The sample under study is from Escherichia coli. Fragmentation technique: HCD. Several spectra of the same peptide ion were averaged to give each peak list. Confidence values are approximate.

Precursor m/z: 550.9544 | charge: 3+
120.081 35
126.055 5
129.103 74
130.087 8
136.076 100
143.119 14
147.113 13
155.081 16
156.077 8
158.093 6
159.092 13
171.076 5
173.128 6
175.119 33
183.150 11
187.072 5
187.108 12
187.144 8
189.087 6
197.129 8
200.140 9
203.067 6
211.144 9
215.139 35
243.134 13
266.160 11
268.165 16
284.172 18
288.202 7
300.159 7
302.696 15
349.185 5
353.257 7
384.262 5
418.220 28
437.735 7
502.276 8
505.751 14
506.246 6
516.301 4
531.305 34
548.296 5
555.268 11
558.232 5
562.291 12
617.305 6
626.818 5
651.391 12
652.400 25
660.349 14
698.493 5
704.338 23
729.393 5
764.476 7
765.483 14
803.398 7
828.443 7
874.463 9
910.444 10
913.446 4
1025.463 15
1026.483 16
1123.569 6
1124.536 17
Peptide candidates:
* LEGVKVDSYELGWR [99%]
Modified residues: none | Monoisotopic mass: 1649.8413 Da | Intensity explained: 41% | Backbone bonds with an ion: 11 of 13 | Stretches of unproven order: L1-E2, G12-W13
Explained peaks:
120.081 35 unknown
126.055 5 unknown
129.103 74 unknown
130.087 8 unknown
136.076 100 immonium Y
143.119 14 unknown
147.113 13 unknown
155.081 16 unknown
156.077 8 unknown
158.093 6 y1-NH3
159.092 13 immonium W
171.076 5 unknown
173.128 6 unknown
175.119 33 y1
183.150 11 unknown
187.072 5 unknown
187.108 12 unknown
187.144 8 unknown
189.087 6 unknown
197.129 8 unknown
200.140 9 unknown
203.067 6 unknown
211.144 9 unknown
215.139 35 a2
243.134 13 b2
266.160 11 y4++
268.165 16 unknown
284.172 18 unknown
288.202 7 unknown
300.159 7 b3
302.696 15 unknown
349.185 5 unknown
353.257 7 unknown
384.262 5 int GVKV
418.220 28 y3
437.735 7 unknown
502.276 8 unknown
505.751 14 unknown
506.246 6 unknown
516.301 4 unknown
531.305 34 y4
548.296 5 unknown
555.268 11 unknown
558.232 5 unknown
562.291 12 unknown
617.305 6 unknown
626.818 5 y10++
651.391 12 unknown
652.400 25 unknown
660.349 14 y5
698.493 5 unknown
704.338 23 unknown
729.393 5 unknown
764.476 7 unknown
765.483 14 unknown
803.398 7 unknown
828.443 7 b8
874.463 9 unknown
910.444 10 y7
913.446 4 unknown
1025.463 15 y8
1026.483 16 y8 isotope
1123.569 6 unknown
1124.536 17 y9